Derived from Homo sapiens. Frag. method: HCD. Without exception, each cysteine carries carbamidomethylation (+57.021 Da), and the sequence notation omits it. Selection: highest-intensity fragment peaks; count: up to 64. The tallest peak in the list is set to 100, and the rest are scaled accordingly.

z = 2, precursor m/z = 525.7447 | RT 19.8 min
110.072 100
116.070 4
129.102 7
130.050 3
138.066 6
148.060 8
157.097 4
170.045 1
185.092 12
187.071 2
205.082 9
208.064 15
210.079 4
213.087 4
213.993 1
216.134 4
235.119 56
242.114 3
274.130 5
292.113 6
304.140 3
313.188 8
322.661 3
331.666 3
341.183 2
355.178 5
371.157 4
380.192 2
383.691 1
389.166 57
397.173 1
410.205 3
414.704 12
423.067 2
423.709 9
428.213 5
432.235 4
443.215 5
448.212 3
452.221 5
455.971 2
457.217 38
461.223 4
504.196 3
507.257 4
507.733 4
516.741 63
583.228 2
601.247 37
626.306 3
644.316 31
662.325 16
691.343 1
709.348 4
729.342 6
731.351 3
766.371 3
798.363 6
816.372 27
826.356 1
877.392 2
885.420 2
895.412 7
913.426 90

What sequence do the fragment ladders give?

The precursor has m/z 525.7447 and charge 2+, which gives a neutral mass of 1049.475 Da.

y ladder, read from the C-terminal end, beginning with water plus a proton (19.018):
y1 148.060: +129.042 = E
y2 205.082: +57.022 = G
y3 292.113: +87.031 = S
y4 389.166: +97.053 = P
y5 504.196: +115.030 = D
y6 601.247: +97.051 = P
y7 729.342: +128.095 = K
y8 816.372: +87.030 = S
y9 913.426: +97.054 = P
From: last y ion; to: whole peptide (MH+); difference: 137.06 = H

Series: b; read from: N-terminus; start: a proton (1.007):
b2 235.119: +234.112 = perhaps A + Y, or F + S, or H + P (order unknown)
b ion 662.325: +427.206 = a gap that this step does not resolve

Record: peptide HPSKPDPSGE, matched; mass 1049.478 Da, calculated.

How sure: firm, 99%
Fragment assignments:
- y1, 148.060
- y2, 205.082
- y3, 292.113
- y4, 389.166
- y5, 504.196
- y6, 601.247
- y7, 729.342
- y8, 816.372
- y9, 913.426
- y9²⁺, 457.217
- b2, 235.119
- b6, 662.325
- b6²⁺, 331.666
- b7²⁺, 380.192
- b8²⁺, 423.709
- b9²⁺, 452.221
- y1-H2O, 130.050
- y2-H2O, 187.071
- y4-H2O, 371.157
- y8-H2O, 798.363
- y9-H2O, 895.412
- y9-H2O²⁺, 448.212
- b3-H2O, 304.140
- b4-H2O, 432.235
- b6-H2O, 644.316
- b6-H2O²⁺, 322.661
- b8-H2O²⁺, 414.704
- b9-H2O, 885.420
- b9-H2O²⁺, 443.215
- p-H2O²⁺, 516.741
- int. PS-CO, 157.097
- int. PS, 185.092
- int. PD, 213.087
- int. SK, 216.134
- int. PSG, 242.114
- int. PSK, 313.188
- int. KPD, 341.183
- int. PDPS, 397.173
- int. SKPD, 428.213
- imm. H, 110.072